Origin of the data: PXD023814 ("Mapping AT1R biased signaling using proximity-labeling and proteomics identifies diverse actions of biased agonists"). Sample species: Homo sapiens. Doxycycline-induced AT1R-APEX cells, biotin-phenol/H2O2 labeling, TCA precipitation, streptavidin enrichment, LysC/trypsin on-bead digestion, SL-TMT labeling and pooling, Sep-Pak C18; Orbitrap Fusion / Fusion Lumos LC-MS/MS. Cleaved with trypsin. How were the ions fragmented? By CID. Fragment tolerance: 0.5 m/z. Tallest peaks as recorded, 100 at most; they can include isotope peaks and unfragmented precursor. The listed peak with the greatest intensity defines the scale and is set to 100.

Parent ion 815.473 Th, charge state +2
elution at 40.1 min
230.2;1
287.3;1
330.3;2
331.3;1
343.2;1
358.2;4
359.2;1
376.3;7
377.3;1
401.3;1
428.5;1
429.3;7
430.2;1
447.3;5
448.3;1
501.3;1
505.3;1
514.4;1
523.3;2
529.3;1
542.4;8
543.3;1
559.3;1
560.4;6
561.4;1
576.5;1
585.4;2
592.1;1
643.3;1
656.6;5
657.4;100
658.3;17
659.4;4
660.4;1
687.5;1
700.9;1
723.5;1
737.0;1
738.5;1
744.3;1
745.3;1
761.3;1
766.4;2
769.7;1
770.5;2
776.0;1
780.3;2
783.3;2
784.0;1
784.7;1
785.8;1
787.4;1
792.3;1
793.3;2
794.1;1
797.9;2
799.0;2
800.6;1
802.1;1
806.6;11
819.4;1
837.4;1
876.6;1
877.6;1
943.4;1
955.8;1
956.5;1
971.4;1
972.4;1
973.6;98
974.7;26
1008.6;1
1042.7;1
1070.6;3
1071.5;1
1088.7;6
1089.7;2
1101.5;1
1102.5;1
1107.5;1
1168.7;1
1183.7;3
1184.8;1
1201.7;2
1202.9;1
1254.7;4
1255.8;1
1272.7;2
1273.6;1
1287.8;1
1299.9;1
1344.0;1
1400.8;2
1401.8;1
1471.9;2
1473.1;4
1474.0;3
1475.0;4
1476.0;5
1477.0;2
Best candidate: (+229.16)-GAALDPGC(+57.02)VLAK(+229.16) (99%)
Chemical formula: C66[13C]8H126N16[15N]2O20S
Matched intensity: 73%
Backbone bonds with an ion: 7 of 11
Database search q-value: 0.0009
Protein match: Acetyl-CoA carboxylase 1 (ACACA, Q13085)
Position in protein: 806-817
Species: Homo sapiens
Measured neutral mass: 1628.931 Da
Cleavage: one end was not made by the enzyme
Annotation:
| m/z | ion |
|---|---|
| 376.3 | y1 |
| 447.3 | y2 |
| 560.4 | y3 |
| 973.6 | y7 |
| 1088.7 | y8 |
| 1201.7 | y9 |
| 358.2 | b2 |
| 542.4 | b4 |
| 657.4 | b5 |
| 1254.7 | b11 |
| 330.3 | a2 |
| 806.6 | p-18^2 |
| 359.2 | b2 M+1 |
| 377.3 | y1 M+1 |
| 448.3 | y2 M+1 |
| 543.3 | b4 M+1 |
| 561.4 | y3 M+1 |
| 658.3 | b5 M+1 |
| 974.7 | y7 M+1 |
| 1089.7 | y8 M+1 |
| 1202.9 | y9 M+1 |
| 1255.8 | b11 M+1 |